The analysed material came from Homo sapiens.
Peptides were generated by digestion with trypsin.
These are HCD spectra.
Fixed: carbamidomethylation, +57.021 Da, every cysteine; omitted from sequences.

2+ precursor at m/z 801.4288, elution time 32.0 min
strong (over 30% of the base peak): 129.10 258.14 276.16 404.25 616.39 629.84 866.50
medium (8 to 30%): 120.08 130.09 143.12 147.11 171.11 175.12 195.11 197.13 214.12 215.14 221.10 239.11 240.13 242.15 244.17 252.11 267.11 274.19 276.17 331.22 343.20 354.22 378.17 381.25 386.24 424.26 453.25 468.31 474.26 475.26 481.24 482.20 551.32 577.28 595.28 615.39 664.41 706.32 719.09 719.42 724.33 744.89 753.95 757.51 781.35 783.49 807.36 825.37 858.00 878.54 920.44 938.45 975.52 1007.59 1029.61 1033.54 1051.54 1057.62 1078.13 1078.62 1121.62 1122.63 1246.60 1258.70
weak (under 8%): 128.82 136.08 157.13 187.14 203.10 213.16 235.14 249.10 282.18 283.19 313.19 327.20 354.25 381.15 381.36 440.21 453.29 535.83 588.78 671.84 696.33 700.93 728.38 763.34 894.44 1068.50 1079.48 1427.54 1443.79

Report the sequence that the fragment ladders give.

The precursor appears at m/z 801.4288 with charge 2+; its neutral mass is 1600.843 Da.

The y-ion series, read from the C-terminus, with a start of 19.018 (water plus a proton):
y1 147.11: +128.09 = K
y2 276.16: +129.05 = E
y3 404.25: +128.09 = K
y4 551.32: +147.07 = F
y5 664.41: +113.09 = L/I
y7 878.54: +214.13 = a gap (could be L/I + T, in either order)
y8 1007.59: +129.05 = E
y9 1121.62: +114.03 = N
y10 1258.70: +137.08 = H
Final y -> MH+: 343.15 = unidentified residues

Starting from a proton (1.007), the b series reads from the N-terminus:
b2 215.14: +214.13 = a gap (could be L/I + T, in either order)
b4 481.24: +266.10 = a gap (could be E + H, in either order)
b5 595.28: +114.04 = N
b6 724.33: +129.05 = E
b7 825.37: +101.04 = T
b8 938.45: +113.08 = L/I
b9 1051.54: +113.09 = L/I

Joining the ladders at b 215.14 and y 1258.70: 129.02 = E

What the steps support is <gap 214.13>EHNETLLFKEK; they leave the rest open. Leu and Ile weigh the same, so both are written L.

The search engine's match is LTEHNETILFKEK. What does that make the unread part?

- LT: calculated 214.132, observed 214.13
Calculated mass 1600.846 Da; observed 1600.843 Da.

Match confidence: 0.99
Ion assignments:
129.10: y1-H2O
258.14: y2-H2O
404.25: y3
629.84: y10²⁺
276.16: y2
551.32: y4
1121.62: y9
1051.54: b9
938.45: b8
825.37: b7
197.13: b2-H2O
595.28: b5
920.44: b8-H2O
147.11: y1
481.24: b4
807.36: b7-H2O
724.33: b6
664.41: y5
878.54: y7
386.24: y3-H2O
453.25: a4
130.09: y1-NH3
1258.70: y10
1033.54: b9-H2O
482.20: int(TEHN)
706.32: b6-H2O
744.89: y12²⁺
1007.59: y8
120.08: imm. F
577.28: b5-H2O
215.14: b2
187.14: a2
728.38: b12²⁺
381.15: int(EHN)
696.33: a6